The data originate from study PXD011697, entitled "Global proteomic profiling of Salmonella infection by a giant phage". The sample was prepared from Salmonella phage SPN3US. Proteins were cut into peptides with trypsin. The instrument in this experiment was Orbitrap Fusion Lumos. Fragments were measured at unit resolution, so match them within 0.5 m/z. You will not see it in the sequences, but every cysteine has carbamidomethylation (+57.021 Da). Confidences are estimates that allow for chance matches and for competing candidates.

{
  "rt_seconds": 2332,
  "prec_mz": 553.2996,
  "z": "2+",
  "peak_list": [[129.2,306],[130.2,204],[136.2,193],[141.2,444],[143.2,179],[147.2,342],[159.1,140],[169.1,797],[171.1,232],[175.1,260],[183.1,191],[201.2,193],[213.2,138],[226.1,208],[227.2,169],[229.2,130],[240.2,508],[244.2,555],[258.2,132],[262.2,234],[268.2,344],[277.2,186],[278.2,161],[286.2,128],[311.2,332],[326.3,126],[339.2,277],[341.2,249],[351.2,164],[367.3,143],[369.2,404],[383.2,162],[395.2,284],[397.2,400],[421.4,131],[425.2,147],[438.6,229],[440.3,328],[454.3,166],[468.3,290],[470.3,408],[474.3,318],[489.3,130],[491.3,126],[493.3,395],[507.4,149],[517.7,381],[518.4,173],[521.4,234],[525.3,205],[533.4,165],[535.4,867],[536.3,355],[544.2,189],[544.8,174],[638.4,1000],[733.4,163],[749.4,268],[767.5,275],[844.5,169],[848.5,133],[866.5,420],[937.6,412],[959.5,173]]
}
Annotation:
m/z 129.2: y1-H2O
m/z 141.2: a2
m/z 147.2: y1
m/z 169.1: b2
m/z 226.1: y2-H2O
m/z 240.2: b3
m/z 244.2: y2
m/z 311.2: a4
m/z 339.2: b4
m/z 468.3: b5
m/z 470.3: y4
m/z 517.7: y10++
m/z 544.2: parent-H2O++
m/z 638.4: y6
m/z 733.4: b8
m/z 749.4: y7-H2O
m/z 767.5: y7
m/z 844.5: b9-H2O
m/z 848.5: y8-H2O
m/z 866.5: y8
m/z 937.6: y9
m/z 959.5: b10
Shortlist:
1. APAVEPAPQ(deam)PK (prob. 98%)
Mods: deamidation on Q9; Chemical formula: C50H80N12O16; Calculated monoisotopic mass: 1104.5815 Da; Error: +2.8 ppm; Matched intensity: 46%; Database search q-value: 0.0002